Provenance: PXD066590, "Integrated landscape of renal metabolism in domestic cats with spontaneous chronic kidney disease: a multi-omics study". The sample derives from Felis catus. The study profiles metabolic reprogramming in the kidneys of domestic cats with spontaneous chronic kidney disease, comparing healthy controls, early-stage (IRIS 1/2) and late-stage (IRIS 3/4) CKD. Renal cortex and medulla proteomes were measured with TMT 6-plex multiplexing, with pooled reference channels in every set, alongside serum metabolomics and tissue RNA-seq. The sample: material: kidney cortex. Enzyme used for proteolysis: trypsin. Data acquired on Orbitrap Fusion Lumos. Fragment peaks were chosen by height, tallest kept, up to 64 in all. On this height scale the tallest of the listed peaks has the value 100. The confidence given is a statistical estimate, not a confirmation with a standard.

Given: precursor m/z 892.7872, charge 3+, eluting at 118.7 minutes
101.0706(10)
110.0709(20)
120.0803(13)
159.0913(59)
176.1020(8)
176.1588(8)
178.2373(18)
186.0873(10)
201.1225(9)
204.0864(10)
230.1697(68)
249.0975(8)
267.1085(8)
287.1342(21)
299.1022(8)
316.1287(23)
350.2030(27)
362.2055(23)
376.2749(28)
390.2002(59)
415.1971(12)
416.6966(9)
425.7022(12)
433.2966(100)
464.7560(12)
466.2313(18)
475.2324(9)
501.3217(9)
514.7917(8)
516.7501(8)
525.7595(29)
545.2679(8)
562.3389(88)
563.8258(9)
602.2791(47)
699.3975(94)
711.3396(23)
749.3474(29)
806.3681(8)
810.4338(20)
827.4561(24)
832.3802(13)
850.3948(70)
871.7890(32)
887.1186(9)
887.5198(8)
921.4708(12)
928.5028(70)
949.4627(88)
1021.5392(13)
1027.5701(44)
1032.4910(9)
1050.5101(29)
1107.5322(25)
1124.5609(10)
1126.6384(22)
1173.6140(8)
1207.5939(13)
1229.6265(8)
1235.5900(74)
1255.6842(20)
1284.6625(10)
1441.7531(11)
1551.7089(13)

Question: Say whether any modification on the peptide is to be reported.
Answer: Yes. Modification entry: a TMT 6/10/11-plex tag on the N-terminus, carbamidomethylation on C1 and a TMT 6/10/11-plex tag on K19.

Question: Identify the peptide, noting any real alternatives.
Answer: {"[TMT6plex]-C[Carbamidomethyl]PDFTVTGQWEVVTQHEGK[TMT6plex]": "99%"}

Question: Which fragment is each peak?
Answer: 376.27 is y1 +K[TMT6plex] | 433.30 is y2 +G | 562.34 is y3 +E | 699.40 is y4 +H | 350.20 is y4++ | 827.46 is y5 +Q | 928.50 is y6 +T | 464.76 is y6++ | 1027.57 is y7 +V | 1126.64 is y8 +V | 563.83 is y8++ | 1255.68 is y9 +E | 1441.75 is y10 +W | 390.20 is b1 +[TMT6plex]-C[Carbamidomethyl] | 602.28 is b3 +PD | 749.35 is b4 +F | 850.39 is b5 +T | 949.46 is b6 +V | 1050.51 is b7 +T | 1107.53 is b8 +G | 1235.59 is b9 +Q | 810.43 is y5-NH3 | 832.38 is b5-H2O | 1032.49 is b7-H2O | 362.21 is a1 | 921.47 is a6 | 1207.59 is a9 | 887.12 is precursor-NH3+++ | 186.09 is int(GQ) | 201.12 is int(TV) | 249.10 is int(HE-H2O) | 267.11 is int(HE) | 287.13 is int(TGQ) | 316.13 is int(WE) | 415.20 is int(WEV) | 101.07 is immonium Q | 110.07 is immonium H | 120.08 is immonium F | 159.09 is immonium W | 230.17 is intact tag

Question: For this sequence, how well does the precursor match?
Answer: Since the calculated m/z is 892.7879, the error works out to -0.8 ppm.

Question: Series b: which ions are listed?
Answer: b1, b3, b4, b5, b6, b7, b8 and b9.

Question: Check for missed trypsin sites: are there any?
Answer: There are none.